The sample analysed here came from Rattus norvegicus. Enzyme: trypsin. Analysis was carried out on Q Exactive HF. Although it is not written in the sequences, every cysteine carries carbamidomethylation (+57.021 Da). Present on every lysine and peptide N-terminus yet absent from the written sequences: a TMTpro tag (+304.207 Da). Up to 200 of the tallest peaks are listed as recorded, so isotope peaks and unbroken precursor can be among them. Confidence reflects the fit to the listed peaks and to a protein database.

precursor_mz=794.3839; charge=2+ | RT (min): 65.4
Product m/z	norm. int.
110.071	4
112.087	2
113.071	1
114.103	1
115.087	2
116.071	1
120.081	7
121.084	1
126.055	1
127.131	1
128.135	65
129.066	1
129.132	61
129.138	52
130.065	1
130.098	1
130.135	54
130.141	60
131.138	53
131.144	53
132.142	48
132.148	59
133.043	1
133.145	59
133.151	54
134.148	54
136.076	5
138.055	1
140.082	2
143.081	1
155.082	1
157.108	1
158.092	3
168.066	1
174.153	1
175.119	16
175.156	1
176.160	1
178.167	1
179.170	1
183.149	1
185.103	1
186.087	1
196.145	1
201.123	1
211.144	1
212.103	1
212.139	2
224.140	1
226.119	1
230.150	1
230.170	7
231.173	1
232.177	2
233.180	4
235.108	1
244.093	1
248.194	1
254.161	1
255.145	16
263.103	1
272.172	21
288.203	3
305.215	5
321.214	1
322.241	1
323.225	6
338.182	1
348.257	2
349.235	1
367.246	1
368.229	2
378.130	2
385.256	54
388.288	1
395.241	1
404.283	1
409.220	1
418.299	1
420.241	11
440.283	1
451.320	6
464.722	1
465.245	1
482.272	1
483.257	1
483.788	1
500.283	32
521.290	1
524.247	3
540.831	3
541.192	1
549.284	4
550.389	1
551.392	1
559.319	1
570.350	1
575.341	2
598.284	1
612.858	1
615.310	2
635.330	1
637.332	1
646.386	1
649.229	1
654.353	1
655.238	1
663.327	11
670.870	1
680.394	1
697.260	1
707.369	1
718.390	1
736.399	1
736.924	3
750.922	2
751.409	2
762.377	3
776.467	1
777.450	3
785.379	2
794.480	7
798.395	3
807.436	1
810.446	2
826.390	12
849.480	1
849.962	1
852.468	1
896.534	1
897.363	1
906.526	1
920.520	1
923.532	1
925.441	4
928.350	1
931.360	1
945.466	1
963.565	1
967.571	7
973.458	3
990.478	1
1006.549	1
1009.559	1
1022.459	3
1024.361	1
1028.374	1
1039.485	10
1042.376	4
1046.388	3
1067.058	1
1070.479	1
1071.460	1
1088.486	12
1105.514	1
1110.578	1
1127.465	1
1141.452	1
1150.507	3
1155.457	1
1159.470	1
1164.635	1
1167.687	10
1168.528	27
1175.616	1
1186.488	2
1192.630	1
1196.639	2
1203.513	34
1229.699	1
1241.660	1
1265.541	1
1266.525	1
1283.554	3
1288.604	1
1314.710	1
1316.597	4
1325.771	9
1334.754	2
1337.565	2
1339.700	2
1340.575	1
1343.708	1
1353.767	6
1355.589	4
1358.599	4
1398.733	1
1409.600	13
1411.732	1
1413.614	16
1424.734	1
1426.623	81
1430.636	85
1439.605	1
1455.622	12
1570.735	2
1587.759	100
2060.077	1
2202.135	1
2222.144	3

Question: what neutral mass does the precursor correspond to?
Subtract 1.00728 from the m/z and multiply the result by 2: 1586.753 Da.

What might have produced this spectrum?
N[Deamidated]ENYFDDIPR (prob. 99%)

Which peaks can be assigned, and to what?
immonium R-NH3	112.087
immonium F	120.081
immonium F 13C	121.084
reporter	127.131
reporter	128.135
reporter	129.132
reporter	129.138
reporter	130.135
reporter	130.141
reporter	131.138
reporter	131.144
reporter	132.142
reporter	132.148
reporter	133.145
reporter	133.151
reporter	134.148
immonium Y	136.076
y1-H2O	157.108
y1-NH3	158.092
y1	175.119
y2-H2O	254.161
y2-NH3	255.145
y2	272.172
intact tag	305.215
y3-H2O	367.246
y3-NH3	368.229
internal FDD	378.130
y3	385.256
b1	420.241
y4-H2O	482.272
y4-NH3	483.257
y4	500.283
a2	521.290
internal YFDD	541.192
b2	549.284
y5-NH3	598.284
y5	615.310
a3	635.330
b3	663.327
y6	762.377
prec-H2O²⁺	785.379
a4	798.395
b4	826.390
y7	925.441
a5	945.466
b5	973.458
y8-NH3	1022.459
y8	1039.485
b6-H2O	1070.479
b6-NH3	1071.460
b6	1088.486
y9-H2O	1150.507
y9	1168.528
b7-NH3	1186.488
b7	1203.513
a8	1288.604
b8	1316.597
prec	1587.759

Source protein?
Ankyrin repeat and sterile alpha motif domain-containing protein 1B (Anks1b, P0C6S7), residues 1004 to 1013 (not unique: other genes encoding it, 1).